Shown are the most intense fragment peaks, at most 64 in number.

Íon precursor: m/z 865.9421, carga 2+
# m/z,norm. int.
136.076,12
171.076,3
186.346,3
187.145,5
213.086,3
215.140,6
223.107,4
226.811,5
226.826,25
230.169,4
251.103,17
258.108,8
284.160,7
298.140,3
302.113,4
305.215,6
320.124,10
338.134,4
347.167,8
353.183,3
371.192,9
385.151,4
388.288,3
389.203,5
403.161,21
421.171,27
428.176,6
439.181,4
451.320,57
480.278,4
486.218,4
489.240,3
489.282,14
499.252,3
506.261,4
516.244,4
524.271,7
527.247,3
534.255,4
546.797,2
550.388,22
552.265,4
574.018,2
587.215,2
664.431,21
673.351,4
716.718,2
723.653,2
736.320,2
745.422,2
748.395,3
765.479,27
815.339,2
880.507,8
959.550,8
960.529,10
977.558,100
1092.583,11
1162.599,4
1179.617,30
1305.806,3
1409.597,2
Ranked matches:
- YSSTISDPDTNVK[+304.2071], probability 99%
Mods: a TMTpro tag on K13 | Formula: C68[13C]7H120N16[15N]2O28 | Precursor mass error: +0.1 ppm | Bond coverage: 11 of 12 | Precursor neutral mass: 1729.870 Da | Stretches of unproven order: Y1-S2
What each peak is:
136.076  imm. Y
187.145  TI-28 internal
213.086  DP internal
215.140  TI internal
223.107  a_2
251.103  b_2
305.215  intact tag
320.124  b_3-18
338.134  b_3
389.203  SSTI internal
421.171  b_4-18
428.176  PDTN internal
439.181  b_4
451.320  y_1
480.278  y_6-18^2+
489.282  y_6^2+
524.271  a_5
527.247  PDTNV internal
534.255  b_5-18
546.797  y_7^2+
550.388  y_2
552.265  b_5
664.431  y_3
736.320  b_7-18
765.479  y_4
880.507  y_5
959.550  y_6-18
960.529  y_6-17
977.558  y_6
1092.583  y_7
1162.599  y_8-17
1179.617  y_8

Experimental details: The digest was prepared with trypsin. Run on Orbitrap Fusion Lumos.